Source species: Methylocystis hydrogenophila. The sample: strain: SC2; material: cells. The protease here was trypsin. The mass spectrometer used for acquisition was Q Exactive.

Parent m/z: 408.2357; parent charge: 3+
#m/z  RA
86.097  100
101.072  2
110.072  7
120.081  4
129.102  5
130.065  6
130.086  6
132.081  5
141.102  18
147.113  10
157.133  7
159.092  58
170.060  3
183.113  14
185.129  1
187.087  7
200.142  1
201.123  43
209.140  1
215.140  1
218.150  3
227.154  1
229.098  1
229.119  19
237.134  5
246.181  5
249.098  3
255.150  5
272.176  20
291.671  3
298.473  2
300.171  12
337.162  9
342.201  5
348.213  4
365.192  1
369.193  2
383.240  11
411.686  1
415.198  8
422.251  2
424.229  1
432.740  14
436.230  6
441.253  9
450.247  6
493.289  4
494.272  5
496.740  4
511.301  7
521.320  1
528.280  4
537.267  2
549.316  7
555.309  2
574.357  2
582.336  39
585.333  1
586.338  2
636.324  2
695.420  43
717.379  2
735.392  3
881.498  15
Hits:
#1 LDLWLAQHVK: 99%
Elemental formula: C58H91N15O14 | Monoisotopic mass: 1221.6870 Da | Explained intensity: 82% | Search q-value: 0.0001 | Measured neutral mass: 1221.685 Da
Peak assignments:
| m/z | ion |
|---|---|
| 86.097 | L/I immonium |
| 159.092 | W immonium |
| 201.123 | a2 |
| 695.420 | y6 |
| 582.336 | y5 |
| 272.176 | LW-CO internal |
| 229.119 | b2 |
| 881.498 | y7 |
| 432.740 | y7-NH3++ |
| 300.171 | LW internal |
| 383.240 | y3 |
| 147.113 | y1 |
| 441.253 | y7++ |
| 337.162 | AQH internal |
| 415.198 | DLW internal |
| 511.301 | y4 |
| 157.133 | LA-CO internal |
| 110.072 | H immonium |
| 450.247 | LAQH internal |
| 130.086 | y1-NH3 |
| 436.230 | AQHV internal |
| 129.102 | y1-H2O |
| 246.181 | y2 |
| 237.134 | HV internal |
| 342.201 | b3 |
| 494.272 | y4-NH3 |
| 528.280 | b4 |
| 493.289 | y4-H2O |
| 348.213 | y6++ |
| 291.671 | y5++ |
| 555.309 | y9++ |
| 101.072 | Q immonium |
| 185.129 | LA internal |
| 209.140 | HV-CO internal |
| 365.192 | QHV internal |